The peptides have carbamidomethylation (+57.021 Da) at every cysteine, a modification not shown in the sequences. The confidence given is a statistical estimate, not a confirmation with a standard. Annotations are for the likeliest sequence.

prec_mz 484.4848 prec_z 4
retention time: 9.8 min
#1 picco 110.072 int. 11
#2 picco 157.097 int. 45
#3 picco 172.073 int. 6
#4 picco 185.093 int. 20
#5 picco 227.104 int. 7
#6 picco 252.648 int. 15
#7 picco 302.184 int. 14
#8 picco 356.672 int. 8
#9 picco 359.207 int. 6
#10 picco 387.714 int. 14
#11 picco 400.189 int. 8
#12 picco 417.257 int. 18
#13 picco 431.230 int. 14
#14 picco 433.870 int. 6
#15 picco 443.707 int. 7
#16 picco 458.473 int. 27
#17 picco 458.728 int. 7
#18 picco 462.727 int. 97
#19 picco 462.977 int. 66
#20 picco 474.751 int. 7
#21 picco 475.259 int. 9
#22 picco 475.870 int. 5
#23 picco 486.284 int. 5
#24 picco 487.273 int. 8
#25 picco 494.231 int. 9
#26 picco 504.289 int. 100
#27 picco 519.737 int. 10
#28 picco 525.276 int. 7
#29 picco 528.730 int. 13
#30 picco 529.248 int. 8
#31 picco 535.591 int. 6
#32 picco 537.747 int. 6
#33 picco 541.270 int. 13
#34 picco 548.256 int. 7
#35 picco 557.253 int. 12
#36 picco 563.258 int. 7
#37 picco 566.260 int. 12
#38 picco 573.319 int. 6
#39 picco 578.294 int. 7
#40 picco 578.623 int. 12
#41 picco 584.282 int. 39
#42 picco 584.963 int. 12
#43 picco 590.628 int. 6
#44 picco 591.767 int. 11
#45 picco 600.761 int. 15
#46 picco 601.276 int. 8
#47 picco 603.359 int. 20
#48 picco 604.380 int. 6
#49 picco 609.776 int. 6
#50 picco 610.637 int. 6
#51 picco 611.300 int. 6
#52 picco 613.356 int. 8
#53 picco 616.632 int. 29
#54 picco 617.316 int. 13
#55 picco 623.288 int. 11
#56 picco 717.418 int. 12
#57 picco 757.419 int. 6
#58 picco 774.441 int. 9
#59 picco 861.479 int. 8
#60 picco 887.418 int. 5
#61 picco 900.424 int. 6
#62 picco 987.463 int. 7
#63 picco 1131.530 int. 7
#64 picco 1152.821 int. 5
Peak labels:
157.097 a(2)
172.073 GN internal
185.093 b(2)
227.104 PE internal
252.648 y(4)²⁺
302.184 y(5)²⁺
359.207 y(6)²⁺
387.714 y(7)²⁺
400.189 b(7)²⁺
417.257 y(3)
431.230 y(8)²⁺
443.707 b(8)²⁺
462.727 y(17)⁴⁺
462.977 y(17)⁴⁺+i
474.751 y(9)²⁺
486.284 y(4)-H2O
494.231 b(9)²⁺
504.289 y(4)
525.276 y(10)²⁺
528.730 b(10)-H2O²⁺
537.747 b(10)²⁺
541.270 b(5)
584.282 y(16)³⁺
600.761 b(12)-H2O²⁺
603.359 y(5)
609.776 b(12)²⁺
616.632 y(17)³⁺
Call: SPEAREESTSSGNVSNRK
How sure: 0.99
Monoisotopic mass: 1933.9090 Da; Error: +0.6 ppm; Intensity explained: 66%; Protein's organism: Homo sapiens; Stretches of unproven order: E3-R5, N16-K18

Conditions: Taxon: Homo sapiens. Spectra were acquired by HCD fragmentation.